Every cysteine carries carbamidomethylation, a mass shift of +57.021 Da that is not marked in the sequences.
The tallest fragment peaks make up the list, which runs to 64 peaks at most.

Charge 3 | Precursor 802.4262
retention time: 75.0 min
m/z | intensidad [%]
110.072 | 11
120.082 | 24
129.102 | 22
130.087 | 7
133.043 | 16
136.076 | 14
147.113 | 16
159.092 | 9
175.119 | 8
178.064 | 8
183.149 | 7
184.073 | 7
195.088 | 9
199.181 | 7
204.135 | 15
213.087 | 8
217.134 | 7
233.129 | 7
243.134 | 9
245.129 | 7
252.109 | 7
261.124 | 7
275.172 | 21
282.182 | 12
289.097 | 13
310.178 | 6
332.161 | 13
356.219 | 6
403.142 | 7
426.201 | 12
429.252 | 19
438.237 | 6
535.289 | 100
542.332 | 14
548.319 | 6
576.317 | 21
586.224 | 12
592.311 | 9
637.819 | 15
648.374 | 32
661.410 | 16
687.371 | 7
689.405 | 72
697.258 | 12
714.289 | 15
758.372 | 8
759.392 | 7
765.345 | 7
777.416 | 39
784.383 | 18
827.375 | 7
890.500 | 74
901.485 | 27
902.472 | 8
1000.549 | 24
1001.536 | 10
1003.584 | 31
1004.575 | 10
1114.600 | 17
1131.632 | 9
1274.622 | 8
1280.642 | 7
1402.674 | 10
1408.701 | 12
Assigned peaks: y1 = 147.113, y2 = 204.135, y3 = 275.172, y4 = 438.237, y5 = 535.289, y6 = 648.374, y7 = 777.416, y8 = 890.500, y9 = 1003.584, y10 = 1131.632, b2 = 245.129, b4 = 429.252, b5 = 576.317, b6 = 689.405, b8 = 901.485, b9 = 1000.549, b10 = 1114.600, b11 = 1274.622, b12 = 1402.674, y1-H2O = 129.102, y1-NH3 = 130.087, y11-NH3++ = 637.819, a2 = 217.134, a6 = 661.410, PD internal = 213.087, PY-CO internal = 233.129, LE internal = 243.134, PY internal = 261.124, PLA internal = 282.182, CQ internal = 289.097, PYA internal = 332.161, ILE internal = 356.219, NCQ internal = 403.142, PDVN internal = 426.201, PLAFI internal = 542.332, PDVNCQ internal = 714.289, immonium F = 120.082, immonium C(cam) = 133.043, immonium Y = 136.076
Peptide matches:
#1 FPLAFIPDVNCQILELPYAGK	confident, 98%
Mods: only the fixed ones; Molecular formula: C114H173N25O30S; Calculated mass: 2404.2501 Da; Mass error: +2.8 ppm; Bonds covered: 17 of 20; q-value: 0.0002; Source protein: Serpin B6 (serpinb1l3, Q7T309); Measured neutral mass: 2404.257 Da

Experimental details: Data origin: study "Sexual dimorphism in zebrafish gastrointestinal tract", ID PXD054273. Source organism: Danio rerio. The sample: material: gastrointestinal tract. Digestion: trypsin. Spectra were acquired by HCD fragmentation; the instrument was Q Exactive HF.